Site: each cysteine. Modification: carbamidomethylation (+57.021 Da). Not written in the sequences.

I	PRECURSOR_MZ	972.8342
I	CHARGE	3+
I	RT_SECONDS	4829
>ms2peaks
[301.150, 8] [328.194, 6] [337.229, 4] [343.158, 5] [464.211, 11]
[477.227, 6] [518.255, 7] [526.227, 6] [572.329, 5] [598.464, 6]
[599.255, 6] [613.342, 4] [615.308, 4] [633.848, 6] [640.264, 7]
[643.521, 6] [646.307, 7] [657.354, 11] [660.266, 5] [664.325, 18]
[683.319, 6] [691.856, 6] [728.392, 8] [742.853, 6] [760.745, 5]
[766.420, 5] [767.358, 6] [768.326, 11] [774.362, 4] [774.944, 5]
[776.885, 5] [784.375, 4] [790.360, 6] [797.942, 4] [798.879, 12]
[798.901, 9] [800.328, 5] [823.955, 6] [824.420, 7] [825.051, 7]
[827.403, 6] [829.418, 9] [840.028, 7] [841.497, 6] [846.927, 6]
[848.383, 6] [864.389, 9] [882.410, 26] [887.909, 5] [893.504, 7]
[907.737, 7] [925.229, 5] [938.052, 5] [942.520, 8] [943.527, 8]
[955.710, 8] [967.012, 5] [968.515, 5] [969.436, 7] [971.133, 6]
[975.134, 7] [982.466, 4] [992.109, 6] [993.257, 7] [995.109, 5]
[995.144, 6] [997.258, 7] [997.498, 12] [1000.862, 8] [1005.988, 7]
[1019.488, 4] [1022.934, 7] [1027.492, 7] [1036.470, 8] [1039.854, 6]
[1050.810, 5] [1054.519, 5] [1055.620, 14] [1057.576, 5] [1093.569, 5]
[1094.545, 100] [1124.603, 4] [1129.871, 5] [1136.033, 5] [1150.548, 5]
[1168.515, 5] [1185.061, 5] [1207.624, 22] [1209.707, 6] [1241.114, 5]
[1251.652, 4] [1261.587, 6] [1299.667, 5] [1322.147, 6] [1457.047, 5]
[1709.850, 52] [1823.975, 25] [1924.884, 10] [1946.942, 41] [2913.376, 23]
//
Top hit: NTYFNQITASTQGGLIIPGIYSLSN[Deamidated]SR
Confidence: highly likely
Not ruled out: none close
PTMs: deamidation on N25; Chemical formula: C129H202N34O43; Theoretical neutral mass: 2915.4665 Da; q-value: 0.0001
Peak identities: 464.211 y4, 526.227 b4, 640.264 b5, 646.307 y6-H2O, 664.325 y6, 768.326 b6, 827.403 y7, 864.389 b7-NH3, 982.466 b8, 997.498 y9, 1036.470 b9-NH3, 1094.545 y10, 1207.624 y11, 1709.850 b16

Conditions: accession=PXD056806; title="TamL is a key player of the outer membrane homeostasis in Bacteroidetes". The sample comes from Flavobacterium johnsoniae. Recorded for this sample: medium: CYE medium. The protease used was trypsin. Measurements were performed with timsTOF Pro as the instrument.